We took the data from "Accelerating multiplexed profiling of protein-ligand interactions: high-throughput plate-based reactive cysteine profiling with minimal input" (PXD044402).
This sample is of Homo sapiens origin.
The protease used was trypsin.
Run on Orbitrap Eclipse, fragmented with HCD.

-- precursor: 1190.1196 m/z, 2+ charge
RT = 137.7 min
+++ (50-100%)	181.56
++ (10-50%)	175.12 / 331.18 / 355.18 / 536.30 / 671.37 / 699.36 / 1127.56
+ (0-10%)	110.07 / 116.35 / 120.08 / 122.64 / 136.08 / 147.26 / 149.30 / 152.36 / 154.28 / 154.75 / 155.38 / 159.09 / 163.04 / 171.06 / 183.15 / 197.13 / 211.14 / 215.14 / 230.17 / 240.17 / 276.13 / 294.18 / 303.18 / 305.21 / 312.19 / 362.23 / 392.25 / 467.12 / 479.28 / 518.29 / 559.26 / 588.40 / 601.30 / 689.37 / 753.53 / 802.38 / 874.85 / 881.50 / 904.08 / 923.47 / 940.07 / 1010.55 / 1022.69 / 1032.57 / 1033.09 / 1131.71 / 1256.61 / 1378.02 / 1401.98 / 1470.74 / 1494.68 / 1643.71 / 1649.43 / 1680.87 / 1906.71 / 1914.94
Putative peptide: [+304.2071]-SSGYPLTIEGFAYLWSGAR (firm)
Modifications: a TMTpro tag on the N-terminus
Molecular formula: C105[13C]7H164N24[15N]2O31
Theoretical neutral mass: 2378.2231 Da
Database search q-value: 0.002
Source protein: Heterogeneous nuclear ribonucleoprotein U-like protein 1 (HNRNPUL1, Q9BUJ2)
Location: 229-247
Taxon: Homo sapiens
Observed mass: 2378.225 Da
Fragment matches: 175.12 y1 +R; 303.18 y3 +GA; 689.37 y6 +LWS; 923.47 y8 +AY; 1127.56 y10 +GF; 1256.61 y11 +E; 1470.74 y13 +TI; 1680.87 y15 +PL; 392.25 b1 +[+304.2071]-S; 479.28 b2 +S; 536.30 b3 +G; 699.36 b4 +Y; 1010.55 b7 +PLT; 559.26 y5-NH3; 518.29 b3-H2O; 671.37 a4; 276.13 int(GFA); 294.18 int(PLT-H2O); 312.19 int(PLT); 120.08 F immonium; 136.08 Y immonium; 159.09 W immonium; 305.21 whole tag